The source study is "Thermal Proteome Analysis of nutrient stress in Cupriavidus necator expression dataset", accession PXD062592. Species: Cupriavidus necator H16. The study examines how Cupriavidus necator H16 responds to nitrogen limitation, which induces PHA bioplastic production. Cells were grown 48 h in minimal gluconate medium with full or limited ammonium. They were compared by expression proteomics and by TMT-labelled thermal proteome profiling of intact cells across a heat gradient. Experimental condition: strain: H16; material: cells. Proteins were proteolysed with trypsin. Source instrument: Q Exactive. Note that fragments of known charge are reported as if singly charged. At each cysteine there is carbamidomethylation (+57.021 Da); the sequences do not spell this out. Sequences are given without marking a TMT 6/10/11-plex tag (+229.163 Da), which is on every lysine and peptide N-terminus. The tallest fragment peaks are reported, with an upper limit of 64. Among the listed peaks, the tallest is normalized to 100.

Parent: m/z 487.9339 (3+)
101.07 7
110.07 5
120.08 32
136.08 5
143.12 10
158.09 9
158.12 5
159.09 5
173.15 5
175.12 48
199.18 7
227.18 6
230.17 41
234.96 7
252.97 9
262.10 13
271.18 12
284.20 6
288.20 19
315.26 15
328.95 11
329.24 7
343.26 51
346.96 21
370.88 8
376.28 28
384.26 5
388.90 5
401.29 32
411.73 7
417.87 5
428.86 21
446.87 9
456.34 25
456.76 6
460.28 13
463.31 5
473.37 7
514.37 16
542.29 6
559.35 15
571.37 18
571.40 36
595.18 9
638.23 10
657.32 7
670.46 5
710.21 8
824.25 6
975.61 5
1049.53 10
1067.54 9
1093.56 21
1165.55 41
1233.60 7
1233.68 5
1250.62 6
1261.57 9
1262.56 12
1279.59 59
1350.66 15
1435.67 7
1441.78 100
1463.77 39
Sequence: VMVVFDMVHR
Estimated confidence: fairly confident, 90%
PTMs: only the fixed ones
Error: -2.5 ppm
Intensity explained: 18%
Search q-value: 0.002
Species: Cupriavidus necator
Measured neutral mass: 1460.780 Da
Residues the ladder does not order: V4-F5, M7-H9
Explained peaks: H immonium (110.07), F immonium (120.08), y1-NH3 (158.09), y1 (175.12), whole tag (230.17), b1 (329.24), b2 (460.28), y4 (542.29), b3 (559.35), y5 (657.32)